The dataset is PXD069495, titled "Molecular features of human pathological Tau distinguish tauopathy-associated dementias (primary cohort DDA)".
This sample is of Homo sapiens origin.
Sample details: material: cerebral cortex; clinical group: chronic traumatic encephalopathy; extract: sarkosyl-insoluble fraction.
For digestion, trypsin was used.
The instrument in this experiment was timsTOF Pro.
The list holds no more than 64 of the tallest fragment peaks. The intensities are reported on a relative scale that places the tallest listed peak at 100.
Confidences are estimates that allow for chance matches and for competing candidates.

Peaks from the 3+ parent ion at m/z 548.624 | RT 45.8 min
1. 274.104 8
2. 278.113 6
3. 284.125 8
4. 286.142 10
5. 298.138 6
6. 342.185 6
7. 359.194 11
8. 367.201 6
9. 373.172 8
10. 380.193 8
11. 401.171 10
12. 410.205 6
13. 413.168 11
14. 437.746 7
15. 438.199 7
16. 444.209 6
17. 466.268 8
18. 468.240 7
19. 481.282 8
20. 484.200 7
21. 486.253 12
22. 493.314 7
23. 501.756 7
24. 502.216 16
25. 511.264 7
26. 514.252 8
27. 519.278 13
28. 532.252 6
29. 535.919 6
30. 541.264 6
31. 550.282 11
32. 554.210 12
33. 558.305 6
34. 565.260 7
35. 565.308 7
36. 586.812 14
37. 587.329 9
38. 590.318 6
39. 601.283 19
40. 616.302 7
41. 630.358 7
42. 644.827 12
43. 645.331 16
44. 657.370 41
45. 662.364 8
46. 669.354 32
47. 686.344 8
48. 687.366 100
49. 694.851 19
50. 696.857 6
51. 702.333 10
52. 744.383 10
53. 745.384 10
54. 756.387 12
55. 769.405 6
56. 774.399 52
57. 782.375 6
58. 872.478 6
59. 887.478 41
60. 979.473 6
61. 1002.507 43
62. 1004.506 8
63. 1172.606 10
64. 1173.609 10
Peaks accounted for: 519.278 [y(4)], 590.318 [y(5) +A], 687.366 [y(6) +P], 774.399 [y(7) +S], 887.478 [y(8) +L], 1002.507 [y(9) +D], 501.756 [y(9)++], 558.305 [y(10)++ +L], 1172.606 [y(11) +G], 586.812 [y(11)++], 694.851 [y(13)++ +TN[+0.9840]], 744.383 [y(14)++ +V], 669.354 [y(6)-H2O], 756.387 [y(7)-H2O], 686.344 [y(13)-NH3++], 274.104 [internal TN[+0.9840]G], 284.125 [internal PAD], 286.142 [internal N[+0.9840]GL], 373.172 [internal DEK], 413.168 [internal PADE], 444.209 [internal ADEK], 541.264 [internal PADEK], 1173.609 [y(11) M+1]
Suggested sequence: GVVTN[+0.9840]GLDLSPADEKK
Certainty: very strong, 98%
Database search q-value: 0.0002
Source protein: Neurofilament medium polypeptide (NEFM, P07197)
Protein's organism: Homo sapiens
Observed mass: 1642.850 Da
Order not shown by the fragments: G1-V2, T4-N5, D13-K16